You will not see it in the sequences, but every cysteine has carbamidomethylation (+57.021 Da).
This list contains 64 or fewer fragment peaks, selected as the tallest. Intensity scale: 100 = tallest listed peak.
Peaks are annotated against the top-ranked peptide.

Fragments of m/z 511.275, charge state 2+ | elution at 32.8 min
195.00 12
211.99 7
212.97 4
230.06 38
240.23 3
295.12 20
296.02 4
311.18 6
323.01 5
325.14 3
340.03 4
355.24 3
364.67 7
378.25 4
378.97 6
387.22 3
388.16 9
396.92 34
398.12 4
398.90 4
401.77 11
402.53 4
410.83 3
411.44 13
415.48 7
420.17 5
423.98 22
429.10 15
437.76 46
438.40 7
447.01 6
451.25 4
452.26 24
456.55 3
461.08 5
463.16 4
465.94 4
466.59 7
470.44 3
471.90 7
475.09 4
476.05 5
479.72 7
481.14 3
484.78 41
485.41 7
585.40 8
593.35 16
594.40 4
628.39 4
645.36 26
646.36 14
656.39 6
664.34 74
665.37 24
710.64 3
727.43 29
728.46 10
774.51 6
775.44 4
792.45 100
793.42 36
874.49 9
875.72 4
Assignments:
295.12: y_2
593.35: y_5
664.34: y_6
792.45: y_7
396.92: y_7^2
230.06: b_2
429.10: b_4
585.40: b_5
656.39: b_6
727.43: b_7
874.49: b_8
437.76: b_8^2
774.51: y_7-18
628.39: a_6
594.40: y_5 iso1
665.37: y_6 iso1
728.46: b_7 iso1
793.42: y_7 iso1
Hits:
  TQKARAAFE | 99%
Chemical formula: C44H72N14O14 | Calculated monoisotopic mass: 1020.5352 Da | Intensity explained: 58% | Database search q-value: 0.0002 | Measured neutral mass: 1020.535 Da

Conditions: Origin (species): Schizosaccharomyces pombe OY26. Sample details: strain: oy26; material: whole cell lysate; extract: in-gel digest with GluC. The digesting enzyme was Glu-C. These are CID spectra acquired on LTQ Orbitrap Elite. Fragment masses are of low resolution, good to about 0.5 m/z.